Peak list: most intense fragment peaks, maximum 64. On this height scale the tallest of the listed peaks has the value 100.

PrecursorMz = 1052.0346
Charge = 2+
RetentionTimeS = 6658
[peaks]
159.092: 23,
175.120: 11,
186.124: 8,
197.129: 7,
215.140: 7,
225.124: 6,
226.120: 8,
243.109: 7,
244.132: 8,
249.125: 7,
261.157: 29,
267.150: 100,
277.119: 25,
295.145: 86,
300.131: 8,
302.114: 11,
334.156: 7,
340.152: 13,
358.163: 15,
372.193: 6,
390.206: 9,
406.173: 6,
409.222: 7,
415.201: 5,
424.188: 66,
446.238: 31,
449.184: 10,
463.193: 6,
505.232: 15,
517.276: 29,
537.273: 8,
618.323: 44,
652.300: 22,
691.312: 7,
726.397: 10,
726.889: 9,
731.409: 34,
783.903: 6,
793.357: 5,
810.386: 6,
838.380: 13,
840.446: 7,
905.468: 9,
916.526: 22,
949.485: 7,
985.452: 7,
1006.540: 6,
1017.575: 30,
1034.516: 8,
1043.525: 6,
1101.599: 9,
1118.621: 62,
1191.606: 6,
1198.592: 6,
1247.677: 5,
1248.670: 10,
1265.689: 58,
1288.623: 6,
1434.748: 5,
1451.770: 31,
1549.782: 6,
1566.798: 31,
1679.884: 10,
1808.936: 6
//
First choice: FFELDWFTTK[Carbamidomethyl]LTAGQNK
Match probability: 0.90
PTMs: carbamidomethylation on K10
Calculated monoisotopic mass: 2102.0473 Da
Bond coverage: 13 of 16
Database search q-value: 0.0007
Neutral mass: 2102.055 Da
Peak annotations: [(267.150, "a2"), (295.145, "b2"), (424.188, "b3"), (1118.621, "y10"), (1265.689, "y11"), (618.323, "y6"), (731.409, "y7"), (1451.770, "y12"), (1566.798, "y13"), (446.238, "y4"), (1017.575, "y9"), (261.157, "y2"), (517.276, "y5"), (277.119, "internal-FE"), (159.092, "imm. W"), (652.300, "b5"), (916.526, "y8"), (505.232, "internal-FELD"), (358.163, "internal-ELD"), (340.152, "internal-ELD-18"), (838.380, "b6"), (302.114, "internal-DW"), (449.184, "internal-DWF"), (1679.884, "y14"), (1248.670, "y11-17"), (1101.599, "y10-17"), (390.206, "internal-FEL"), (537.273, "b4"), (300.131, "internal-GQN"), (244.132, "y2-17"), (249.125, "internal-FT"), (243.109, "internal-QN"), (840.446, "y14^2"), (197.129, "internal-LT-18"), (215.140, "internal-LT"), (985.452, "b7"), (334.156, "internal-WF"), (1549.782, "y13-17"), (810.386, "a6"), (372.193, "y3-17"), (1808.936, "y15"), (1043.525, "parent-17^2"), (783.903, "y13^2"), (1434.748, "y12-17"), (1247.677, "y11-18"), (415.201, "internal-LDW")]

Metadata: Taxon: Bombyx mori. Conditions of this sample: material: whole animal; time: pupa, day 3 post-pupation; stage: pupa. Protease: trypsin. Setup: Orbitrap Exploris 480, HCD.